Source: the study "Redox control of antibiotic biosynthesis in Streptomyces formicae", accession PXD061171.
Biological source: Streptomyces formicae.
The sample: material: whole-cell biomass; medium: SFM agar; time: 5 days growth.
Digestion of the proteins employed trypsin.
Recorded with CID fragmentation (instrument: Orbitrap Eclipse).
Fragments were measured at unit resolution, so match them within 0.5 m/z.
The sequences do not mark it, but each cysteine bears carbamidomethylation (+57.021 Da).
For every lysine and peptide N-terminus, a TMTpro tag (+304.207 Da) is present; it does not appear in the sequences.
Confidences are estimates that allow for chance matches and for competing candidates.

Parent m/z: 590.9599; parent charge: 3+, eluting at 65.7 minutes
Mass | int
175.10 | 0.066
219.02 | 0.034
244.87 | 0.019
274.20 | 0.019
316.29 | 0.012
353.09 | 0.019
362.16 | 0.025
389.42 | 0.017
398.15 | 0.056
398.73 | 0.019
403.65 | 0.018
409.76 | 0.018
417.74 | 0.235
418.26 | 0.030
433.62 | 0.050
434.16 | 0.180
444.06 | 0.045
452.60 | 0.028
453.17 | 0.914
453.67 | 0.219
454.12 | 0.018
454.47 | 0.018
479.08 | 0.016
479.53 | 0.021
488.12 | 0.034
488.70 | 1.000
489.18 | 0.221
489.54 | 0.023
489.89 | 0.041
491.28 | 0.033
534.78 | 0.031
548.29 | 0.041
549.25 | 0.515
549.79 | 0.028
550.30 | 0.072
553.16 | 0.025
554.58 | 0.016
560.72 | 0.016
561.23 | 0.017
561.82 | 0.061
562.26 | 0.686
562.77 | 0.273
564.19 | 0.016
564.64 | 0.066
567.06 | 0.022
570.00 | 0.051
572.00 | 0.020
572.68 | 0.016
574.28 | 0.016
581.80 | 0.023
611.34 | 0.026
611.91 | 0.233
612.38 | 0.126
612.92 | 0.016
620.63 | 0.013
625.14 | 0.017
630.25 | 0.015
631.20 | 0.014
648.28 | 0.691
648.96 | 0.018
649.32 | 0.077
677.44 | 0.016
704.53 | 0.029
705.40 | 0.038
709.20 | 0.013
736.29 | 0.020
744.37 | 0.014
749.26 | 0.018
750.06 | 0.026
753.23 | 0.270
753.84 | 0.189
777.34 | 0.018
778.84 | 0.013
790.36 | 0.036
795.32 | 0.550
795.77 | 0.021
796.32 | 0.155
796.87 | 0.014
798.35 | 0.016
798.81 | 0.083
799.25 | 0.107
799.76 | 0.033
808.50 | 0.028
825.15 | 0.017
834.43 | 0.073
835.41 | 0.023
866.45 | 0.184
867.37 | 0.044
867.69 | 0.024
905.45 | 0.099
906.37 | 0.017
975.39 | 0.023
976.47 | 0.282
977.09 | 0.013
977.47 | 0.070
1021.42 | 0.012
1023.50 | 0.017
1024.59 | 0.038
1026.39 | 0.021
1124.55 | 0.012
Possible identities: {"GEVDEAAFVDCVR": 0.99}
Modified residues: only the fixed ones; Calculated mass: 1769.8579 Da; Share of listed intensity explained: 60%; Bond coverage: 9 of 12; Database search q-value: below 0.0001; Order not fixed by the main ion series: V3-E5, C11-V12
Interpreted peaks: 175.10 -> y1; 434.16 -> y3; 549.25 -> y4; 648.28 -> y5; 795.32 -> y6; 398.15 -> y6^2; 866.45 -> y7; 433.62 -> y7^2; 362.16 -> b1; 491.28 -> b2; 834.43 -> b5; 417.74 -> b5^2; 905.45 -> b6; 453.17 -> b6^2; 976.47 -> b7; 488.70 -> b7^2; 562.77 -> b8^2; 611.91 -> b9^2; 799.25 -> b12^2; 835.41 -> b5 M+1; 867.37 -> y7 M+1; 906.37 -> b6 M+1